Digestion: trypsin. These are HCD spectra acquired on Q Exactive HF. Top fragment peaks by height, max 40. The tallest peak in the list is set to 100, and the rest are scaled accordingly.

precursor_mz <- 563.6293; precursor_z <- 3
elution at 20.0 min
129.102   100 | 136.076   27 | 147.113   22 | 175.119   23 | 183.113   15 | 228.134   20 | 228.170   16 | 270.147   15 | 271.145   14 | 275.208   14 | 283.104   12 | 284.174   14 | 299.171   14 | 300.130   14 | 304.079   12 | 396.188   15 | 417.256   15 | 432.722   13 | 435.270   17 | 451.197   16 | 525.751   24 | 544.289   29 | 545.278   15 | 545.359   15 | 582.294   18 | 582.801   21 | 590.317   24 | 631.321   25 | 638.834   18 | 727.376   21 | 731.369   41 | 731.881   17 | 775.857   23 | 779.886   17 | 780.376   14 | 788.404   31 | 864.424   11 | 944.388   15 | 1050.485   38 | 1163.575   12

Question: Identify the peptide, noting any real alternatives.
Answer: INGQLIGEHHGPTTSK, 0.99

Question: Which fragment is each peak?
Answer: 129.102 is y1-H2O, 147.113 is y1, 228.134 is b2, 299.171 is int GQL, 300.130 is int NGQ, 396.188 is b4-NH3, 432.722 is y8²⁺, 525.751 is y10²⁺, 582.294 is y11²⁺, 582.801 is y11²⁺ iso1, 590.317 is y6, 638.834 is y12²⁺, 727.376 is y7, 731.369 is y14²⁺, 779.886 is y15-NH3²⁺, 788.404 is y15²⁺, 864.424 is y8, 1050.485 is y10, 1163.575 is y11

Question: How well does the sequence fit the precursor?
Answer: The calculated m/z comes out at 563.6287, for an error of +1.1 ppm.

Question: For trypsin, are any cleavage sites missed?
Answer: No.

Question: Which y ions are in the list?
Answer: y1, y6, y7, y8, y10, y11, y12, y14 and y15.